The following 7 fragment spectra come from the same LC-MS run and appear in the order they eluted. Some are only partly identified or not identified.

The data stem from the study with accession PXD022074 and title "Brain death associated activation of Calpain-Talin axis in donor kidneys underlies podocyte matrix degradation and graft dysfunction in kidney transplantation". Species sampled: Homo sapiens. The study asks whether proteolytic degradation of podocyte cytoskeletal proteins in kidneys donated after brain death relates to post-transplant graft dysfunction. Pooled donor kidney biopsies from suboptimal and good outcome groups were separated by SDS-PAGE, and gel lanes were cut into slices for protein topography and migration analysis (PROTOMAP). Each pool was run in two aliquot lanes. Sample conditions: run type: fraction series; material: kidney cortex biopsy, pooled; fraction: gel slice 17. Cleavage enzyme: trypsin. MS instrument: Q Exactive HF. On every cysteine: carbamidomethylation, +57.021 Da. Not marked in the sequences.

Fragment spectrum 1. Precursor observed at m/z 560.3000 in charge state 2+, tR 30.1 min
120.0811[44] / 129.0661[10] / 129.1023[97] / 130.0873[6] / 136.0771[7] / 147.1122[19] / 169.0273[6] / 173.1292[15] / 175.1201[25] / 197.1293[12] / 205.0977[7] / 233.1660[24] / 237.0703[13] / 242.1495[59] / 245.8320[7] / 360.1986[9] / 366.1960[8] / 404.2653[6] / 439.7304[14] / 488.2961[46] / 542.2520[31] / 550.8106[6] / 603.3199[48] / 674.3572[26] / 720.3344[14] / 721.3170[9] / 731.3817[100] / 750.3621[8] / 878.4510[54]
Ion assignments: 147.1122 is y1 +K, 488.2961 is y4 +ANR, 603.3199 is y5 +N(+0.98), 674.3572 is y6 +A, 731.3817 is y7 +G, 366.1960 is y7²⁺, 878.4510 is y8 +F, 439.7304 is y8²⁺, 129.0661 is b2 +GA, 242.1495 is b3 +L, 129.1023 is y1-H2O, 130.0873 is y1-NH3, 205.0977 is int(FG), 120.0811 is Imm-F
Proposed peptide: GALFGAN(+0.98)ANRK, probability 98%
Chemical formula: C48H78N16O15 | Theoretical neutral mass: 1118.5833 Da | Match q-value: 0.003 | Neutral mass: 1118.585 Da | Residues the ladder does not order: G1-A2, A8-R10

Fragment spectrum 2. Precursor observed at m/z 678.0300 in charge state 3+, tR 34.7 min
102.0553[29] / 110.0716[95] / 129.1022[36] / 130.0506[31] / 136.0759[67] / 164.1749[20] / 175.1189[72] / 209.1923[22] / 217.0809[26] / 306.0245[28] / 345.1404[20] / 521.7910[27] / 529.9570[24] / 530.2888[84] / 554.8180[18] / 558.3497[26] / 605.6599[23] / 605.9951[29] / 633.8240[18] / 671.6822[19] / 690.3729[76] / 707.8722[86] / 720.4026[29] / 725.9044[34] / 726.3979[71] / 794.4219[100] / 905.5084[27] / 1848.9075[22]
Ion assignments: 175.1189 is y1 +R, 558.3497 is y4 +VQR, 690.3729 is y12²⁺, 725.9044 is y13²⁺ +A, 794.4219 is y14²⁺ +H, 605.6599 is y17³⁺ +AGV, 217.0809 is b2 +TD, 345.1404 is b4 +AG, 905.5084 is y7-H2O, 671.6822 is p-H2O³⁺, 110.0716 is Imm-H, 605.9951 is y17³⁺ 13C
Proposed peptide: TDAGVHALSNAAHLDVQRR with an M+1 precursor, probability 90%
Chemical formula: C84H139N31O28 | Theoretical neutral mass: 2030.0406 Da | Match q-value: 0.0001 | Neutral mass: 2031.068 Da (M+1 peak) | Residues the ladder does not order: T1-D2, A3-G4, L8-D15, V16-R18

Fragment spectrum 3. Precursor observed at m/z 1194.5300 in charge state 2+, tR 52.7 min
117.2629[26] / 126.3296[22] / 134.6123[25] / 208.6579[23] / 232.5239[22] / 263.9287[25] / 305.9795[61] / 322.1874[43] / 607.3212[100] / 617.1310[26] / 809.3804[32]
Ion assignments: 322.1874 is y2 +FR, 607.3212 is y5 +VGE, 809.3804 is y7 +SD
Proposed peptide: YFYNQEESVRFDSDVGEFR with an M+1 precursor, probability 45%; else YFYN(+0.98)QEESVRFDSDVGEFR, probability 10%
Deamidation and a 13C precursor both add about 1 Da.
Neutral mass: 2387.045 Da (M+1 peak)

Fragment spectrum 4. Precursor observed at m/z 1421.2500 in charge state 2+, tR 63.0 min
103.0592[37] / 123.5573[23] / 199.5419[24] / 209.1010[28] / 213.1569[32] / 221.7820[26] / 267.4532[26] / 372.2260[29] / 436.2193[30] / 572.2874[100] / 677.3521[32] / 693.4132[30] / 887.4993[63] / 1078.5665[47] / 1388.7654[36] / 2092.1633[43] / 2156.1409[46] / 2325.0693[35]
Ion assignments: 436.2193 is y4, 677.3521 is y6 +LQ, 887.4993 is y8 +PI, 2156.1409 is y20, 1078.5665 is y20²⁺, 213.1569 is b2 +IV, 572.2874 is b6
Proposed peptide: IVAAGCIPLTLGGDHTITYPILQAM(+15.99)AK with an M+1 precursor, probability 60%
Neutral mass: 2840.485 Da (M+1 peak)

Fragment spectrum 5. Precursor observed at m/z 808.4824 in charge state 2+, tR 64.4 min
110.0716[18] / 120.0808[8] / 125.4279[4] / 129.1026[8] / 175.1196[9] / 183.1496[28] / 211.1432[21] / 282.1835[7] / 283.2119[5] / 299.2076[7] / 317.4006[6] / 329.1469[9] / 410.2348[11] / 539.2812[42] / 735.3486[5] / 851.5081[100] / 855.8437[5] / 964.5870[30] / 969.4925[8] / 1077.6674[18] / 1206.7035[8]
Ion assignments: 175.1196 is y1 +R, 851.5081 is y8, 964.5870 is y9 +L, 1077.6674 is y10 +I, 1206.7035 is y11 +E, 211.1432 is b2 +(+26.02)-AL, 282.1835 is b3 +A, 410.2348 is b4 +Q, 539.2812 is b5 +E, 183.1496 is a2, 329.1469 is int(AQE)
Proposed peptide: (+26.02)-ALAQEILPQAPIAVR, probability 85%
Theoretical neutral mass: 1614.9457 Da | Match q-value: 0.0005 | Neutral mass: 1614.950 Da | Residues the ladder does not order: A1-L2, P8-V14

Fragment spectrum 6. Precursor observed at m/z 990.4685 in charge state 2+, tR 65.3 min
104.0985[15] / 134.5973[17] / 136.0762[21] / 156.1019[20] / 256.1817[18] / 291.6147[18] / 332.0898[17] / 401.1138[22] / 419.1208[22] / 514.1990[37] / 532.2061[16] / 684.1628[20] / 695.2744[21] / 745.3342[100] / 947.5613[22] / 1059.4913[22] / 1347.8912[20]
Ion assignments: 745.3342 is y7, 1059.4913 is y11, 332.0898 is b2 +(+42.01)-EC, 419.1208 is b3 +S, 532.2061 is b4 +I, 695.2744 is b5 +Y, 401.1138 is b3-H2O, 514.1990 is b4-H2O, 136.0762 is Imm-Y
Proposed peptide: (+42.01)-ECSIYLIGGSIPEEDAGK, probability 40%
Neutral mass: 1978.922 Da

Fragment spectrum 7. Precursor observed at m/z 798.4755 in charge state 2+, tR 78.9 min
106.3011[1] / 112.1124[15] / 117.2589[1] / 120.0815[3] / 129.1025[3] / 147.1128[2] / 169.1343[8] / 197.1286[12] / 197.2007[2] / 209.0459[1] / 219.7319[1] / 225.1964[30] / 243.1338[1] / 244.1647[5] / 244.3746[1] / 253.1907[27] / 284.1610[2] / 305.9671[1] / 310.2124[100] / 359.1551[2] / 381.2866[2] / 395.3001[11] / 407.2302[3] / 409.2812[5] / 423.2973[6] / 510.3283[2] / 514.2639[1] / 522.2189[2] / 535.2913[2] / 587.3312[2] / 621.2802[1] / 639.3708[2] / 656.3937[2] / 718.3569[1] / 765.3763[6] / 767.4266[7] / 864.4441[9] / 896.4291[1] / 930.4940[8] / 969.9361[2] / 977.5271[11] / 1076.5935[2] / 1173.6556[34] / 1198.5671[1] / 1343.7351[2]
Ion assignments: 147.1128 is y1 +K, 244.1647 is y2 +P, 407.2302 is y3 +Y, 535.2913 is y4 +Q, 765.3763 is y6 +TE, 864.4441 is y7 +V, 977.5271 is y8 +I, 1076.5935 is y9 +V, 1173.6556 is y10 +P, 587.3312 is y10²⁺, 1343.7351 is y12 +GI, 253.1907 is b2 +(+26.02)-IL, 310.2124 is b3 +G, 423.2973 is b4 +I, 129.1025 is y1-H2O, 112.1124 is a1, 225.1964 is a2, 395.3001 is a4, 169.1343 is int(PV-CO), 197.1286 is int(PV), 359.1551 is int(TEQ), 409.2812 is int(PVIV), 510.3283 is int(PVIVT), 522.2189 is int(TEQY), 639.3708 is int(PVIVTE)
Proposed peptide: (+26.02)-ILGIPVIVTEQYPK, probability 90%
Theoretical neutral mass: 1594.9334 Da | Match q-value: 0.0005 | Neutral mass: 1594.936 Da | Residues the ladder does not order: I1-L2, T9-E10